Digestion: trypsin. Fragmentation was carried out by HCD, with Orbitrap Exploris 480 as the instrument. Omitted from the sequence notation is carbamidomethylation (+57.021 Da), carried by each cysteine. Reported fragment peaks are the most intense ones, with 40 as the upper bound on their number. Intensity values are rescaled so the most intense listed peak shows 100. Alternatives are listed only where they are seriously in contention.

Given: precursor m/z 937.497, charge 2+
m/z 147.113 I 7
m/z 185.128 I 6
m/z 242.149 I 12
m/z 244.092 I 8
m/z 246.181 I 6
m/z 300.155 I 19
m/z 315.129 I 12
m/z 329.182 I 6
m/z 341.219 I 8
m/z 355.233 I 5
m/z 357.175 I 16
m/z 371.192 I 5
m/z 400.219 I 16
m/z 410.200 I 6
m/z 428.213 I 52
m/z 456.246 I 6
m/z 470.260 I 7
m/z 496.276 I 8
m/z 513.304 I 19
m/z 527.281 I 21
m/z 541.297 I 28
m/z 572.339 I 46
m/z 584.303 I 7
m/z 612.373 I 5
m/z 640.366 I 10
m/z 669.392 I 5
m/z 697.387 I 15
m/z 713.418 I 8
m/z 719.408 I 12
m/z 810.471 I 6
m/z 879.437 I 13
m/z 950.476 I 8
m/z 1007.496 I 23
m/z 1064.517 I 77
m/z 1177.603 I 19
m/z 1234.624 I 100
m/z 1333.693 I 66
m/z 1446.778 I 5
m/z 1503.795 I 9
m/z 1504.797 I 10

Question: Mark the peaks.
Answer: 147.113 is y(1), 246.181 is y(2), 572.339 is y(5), 719.408 is y(6), 879.437 is y(7), 950.476 is y(8), 1007.496 is y(9), 1064.517 is y(10), 1177.603 is y(11), 1234.624 is y(12), 1333.693 is y(13), 1446.778 is y(14), 1503.795 is y(15), 185.128 is b(2), 300.155 is b(3), 371.192 is b(4), 428.213 is b(5), 541.297 is b(6), 640.366 is b(7), 697.387 is b(8), 810.471 is b(9), 410.200 is b(5)-H2O, 400.219 is a(5), 513.304 is a(6), 612.373 is a(7), 669.392 is a(8), 242.149 is int(AGI), 244.092 is int(DAG), 315.129 is int(ADAG), 329.182 is int(TQV), 341.219 is int(AGIV), 357.175 is int(DAGI), 1504.797 is y(15) iso1

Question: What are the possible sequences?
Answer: IADAGIVGLGGACFPTQVK, 99%

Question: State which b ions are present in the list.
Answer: b2, b3, b4, b5, b6, b7, b8 and b9.